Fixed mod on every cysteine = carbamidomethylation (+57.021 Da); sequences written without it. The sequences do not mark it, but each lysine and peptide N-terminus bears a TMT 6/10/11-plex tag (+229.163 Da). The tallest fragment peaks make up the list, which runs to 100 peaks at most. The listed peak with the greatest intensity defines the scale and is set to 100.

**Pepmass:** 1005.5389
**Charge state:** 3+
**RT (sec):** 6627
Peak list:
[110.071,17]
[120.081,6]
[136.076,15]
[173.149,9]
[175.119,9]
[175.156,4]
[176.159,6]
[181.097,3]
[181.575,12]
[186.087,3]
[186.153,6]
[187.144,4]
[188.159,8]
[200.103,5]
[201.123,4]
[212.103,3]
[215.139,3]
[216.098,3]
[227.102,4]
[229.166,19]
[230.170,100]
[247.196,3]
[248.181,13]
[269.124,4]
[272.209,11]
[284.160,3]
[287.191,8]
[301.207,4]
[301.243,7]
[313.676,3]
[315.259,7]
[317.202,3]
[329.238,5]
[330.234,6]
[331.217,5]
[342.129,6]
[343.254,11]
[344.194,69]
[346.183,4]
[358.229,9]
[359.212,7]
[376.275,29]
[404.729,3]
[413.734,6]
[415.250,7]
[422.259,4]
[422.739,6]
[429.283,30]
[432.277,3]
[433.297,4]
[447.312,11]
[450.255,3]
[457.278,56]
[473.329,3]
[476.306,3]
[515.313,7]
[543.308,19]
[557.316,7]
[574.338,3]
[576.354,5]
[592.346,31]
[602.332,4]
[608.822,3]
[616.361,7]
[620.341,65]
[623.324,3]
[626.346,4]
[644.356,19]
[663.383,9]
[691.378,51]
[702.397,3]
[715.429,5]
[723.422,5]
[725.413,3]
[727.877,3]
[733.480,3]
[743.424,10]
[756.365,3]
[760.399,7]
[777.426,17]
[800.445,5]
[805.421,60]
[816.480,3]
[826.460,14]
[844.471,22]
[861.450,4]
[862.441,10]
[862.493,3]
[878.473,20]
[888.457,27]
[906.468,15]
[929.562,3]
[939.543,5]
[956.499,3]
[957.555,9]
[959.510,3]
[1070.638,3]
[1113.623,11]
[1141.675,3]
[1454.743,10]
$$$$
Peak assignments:
mz,ion
376.275,y1 +K
447.312,y2 +A
576.354,y3 +E
723.422,y4 +F
1113.623,y7 +YAR
557.316,y7^2
1454.743,y10 +PED
727.877,y10^2
287.191,b1 +G
358.229,b2 +A
415.250,b3 +G
543.308,b4 +Q
644.356,b5 +T
743.424,b6 +V
844.471,b7 +T
957.555,b8 +I
1070.638,b9 +I
1141.675,b10 +A
862.493,y5-17
626.346,b5-18
725.413,b6-18
826.460,b7-18
939.543,b8-18
330.234,a2
515.313,a4
616.361,a5
715.429,a6
816.480,a7
929.562,a8
342.129,PED internal
120.081,F immonium
136.076,Y immonium
230.170,cleaved tag
Possible sequences: {"GAGQTVTIIAQYQPEDYARFEAK": 0.99}
Modifications: only the fixed ones; Theoretical neutral mass: 3013.5915 Da; Error: +1.1 ppm

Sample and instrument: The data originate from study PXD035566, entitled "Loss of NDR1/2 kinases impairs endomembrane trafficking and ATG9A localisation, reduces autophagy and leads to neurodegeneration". Derived from Mus musculus. The sample: strain: C57BL/6J background; material: hippocampus; time: postnatal day 20; extract: total proteome (phospho-enrichment flow-through), high-pH reversed-phase fraction; tmt mix: 5 control and 5 Ndr1/2 double knockout hippocampi; fraction: high-pH fraction 4. Proteins were digested with trypsin. MS instrument: Orbitrap Eclipse | fragmentation: HCD.